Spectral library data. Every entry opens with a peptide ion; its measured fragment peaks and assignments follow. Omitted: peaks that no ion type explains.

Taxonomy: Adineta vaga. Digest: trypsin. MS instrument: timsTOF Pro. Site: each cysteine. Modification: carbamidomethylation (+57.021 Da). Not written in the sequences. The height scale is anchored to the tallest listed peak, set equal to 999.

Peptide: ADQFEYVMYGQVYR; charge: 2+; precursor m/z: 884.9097
244.093 65 int. DQ
315.131 350 b3
338.184 129 y2
434.206 91 a4
437.252 137 y3
440.185 104 int. FEY
462.200 242 b4
563.248 68 a5
565.311 159 y4
568.242 67 int. QFEY
591.242 475 b5
622.332 720 y5
726.312 80 a6
736.296 75 b6-H2O
737.284 168 b6-NH3
754.306 423 b6
783.367 90 y12-NH3++
783.874 98 y12-NH3++ iso1
785.393 780 y6
791.872 75 y12++
835.365 117 b7-H2O
836.350 68 b7-NH3
853.375 311 b7
916.435 999 y7
984.416 186 b8
1015.504 642 y8
1178.567 520 y9
1307.613 269 y10
1454.675 70 y11
Est. probability: 99%

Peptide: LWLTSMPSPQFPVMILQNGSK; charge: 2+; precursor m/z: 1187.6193
272.177 149 a2
300.171 136 b2
401.218 67 int. WLT
405.211 83 y4
413.254 285 b3
496.290 55 b4-H2O
514.303 243 b4
516.244 90 y5-NH3
533.266 226 y5
557.271 135 int. PSPQF
583.325 392 b5-H2O
601.329 187 b5
646.354 521 y6
704.383 150 a6
714.364 605 b6-H2O
729.895 188 y13++
732.375 999 b6
759.437 245 y7
811.419 74 b7-H2O
821.938 135 y15++
822.437 172 y15++ iso1
887.455 144 y16++
890.470 124 y8
916.462 118 b8
917.471 121 b8 iso1
1038.039 158 y19++
1038.536 251 y19++ iso1
1086.599 206 y10
1178.610 95 p-H2O++
1288.636 101 b11
1642.862 112 y15
Est. probability: 99%

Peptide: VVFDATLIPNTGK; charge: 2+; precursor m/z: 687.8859
263.103 29 int. FD
270.108 28 int. DAT-H2O
288.122 21 int. DAT
313.150 20 int. PNT
334.143 33 int. FDA
362.172 53 int. VFD
399.261 30 int. ATLI
401.208 42 y4-H2O
419.228 53 y4
426.238 21 int. IPNT
433.209 79 int. VFDA
435.186 29 int. FDAT
461.236 40 b4
498.265 40 y5-H2O
499.252 60 y5-NH3
504.279 21 a5
516.279 999 y5
532.278 45 b5
579.815 48 y11-H2O++
588.821 28 y11++
615.316 42 b6-H2O
629.358 330 y6
633.330 62 b6
718.417 26 a7
728.400 98 b7-H2O
742.448 218 y7
746.411 32 b7
843.493 357 y8
859.482 28 b8
914.535 154 y9
1011.556 22 y10-H2O
1012.550 33 y10-NH3
1029.560 192 y10
1159.593 24 y11-NH3
1176.626 168 y11
Est. probability: 99%

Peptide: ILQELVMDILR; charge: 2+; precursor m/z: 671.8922
227.177 30 b2
230.115 24 int. QE-CO
240.097 29 int. QE-H2O
242.148 44 int. LQ
258.109 61 int. QE
342.203 26 int. ELV
353.182 57 int. LQE-H2O
355.234 235 b3
371.193 222 int. LQE
401.289 164 y3
456.284 29 a4
459.228 51 int. LVMD
467.251 28 b4-NH3
470.263 37 int. QELV
484.279 211 b4
516.316 291 y4
549.803 487 y9-H2O++
558.806 102 y9++
569.365 39 a5
597.360 130 b5
606.349 57 y10-H2O++
606.842 36 y10-NH3++
647.354 999 y5
696.432 47 b6
746.422 943 y6
859.506 614 y7
924.487 26 b8-H2O
970.541 23 y8-H2O
988.550 654 y8
1099.578 116 y9-NH3
1100.587 126 y9-NH3 iso1
1116.607 378 y9
1229.686 104 y10
Est. probability: 99%